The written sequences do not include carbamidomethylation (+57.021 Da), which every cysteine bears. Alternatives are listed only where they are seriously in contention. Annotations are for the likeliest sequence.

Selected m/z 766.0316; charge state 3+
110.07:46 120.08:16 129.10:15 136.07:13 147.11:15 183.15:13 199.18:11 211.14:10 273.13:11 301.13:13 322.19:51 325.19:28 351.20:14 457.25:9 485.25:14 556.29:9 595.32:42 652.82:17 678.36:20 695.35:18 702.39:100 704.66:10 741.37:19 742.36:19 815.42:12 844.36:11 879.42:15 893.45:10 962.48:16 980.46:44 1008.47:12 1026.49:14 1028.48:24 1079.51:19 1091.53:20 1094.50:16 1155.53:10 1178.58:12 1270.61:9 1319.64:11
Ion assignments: 147.11 = y1, 351.20 = y3, 595.32 = y5, 742.36 = y6, 879.42 = y7, 1026.49 = y8, 1155.53 = y9, 704.66 = y18^3, 322.19 = b3, 485.25 = b4, 556.29 = b5, 741.37 = b7, 1028.48 = b10, 1270.61 = b12, 129.10 = y1-18, 678.36 = y6-64, 815.42 = y7-64, 962.48 = y8-64, 1091.53 = y9-64, 1319.64 = y11-64, 457.25 = a4, 273.13 = internal HY-28, 301.13 = internal HY, 110.07 = imm H, 120.08 = imm F, 136.07 = imm Y
Best match: LAHYANAATDIEFHM(+15.99)PFGFK
Chance of being right: 99%
Modifications: oxidation on M15
Calculated mass: 2295.0783 Da
Mass error: -2.3 ppm
Intensity explained: 59%
Bond coverage: 13 of 19
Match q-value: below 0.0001
Observed mass: 2295.073 Da
Probably mixed in: LLQVADYNVAAAER [z=2] - 893.45 = y8, 1008.47 = y9, 1079.51 = y10, 1178.58 = y11

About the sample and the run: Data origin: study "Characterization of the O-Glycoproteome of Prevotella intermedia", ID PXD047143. Taxon: Prevotella intermedia ATCC 25611 = DSM 20706. Sample conditions: strain: ATCC 25611. Proteins were subjected to digestion with trypsin. MS used: Orbitrap Fusion Lumos.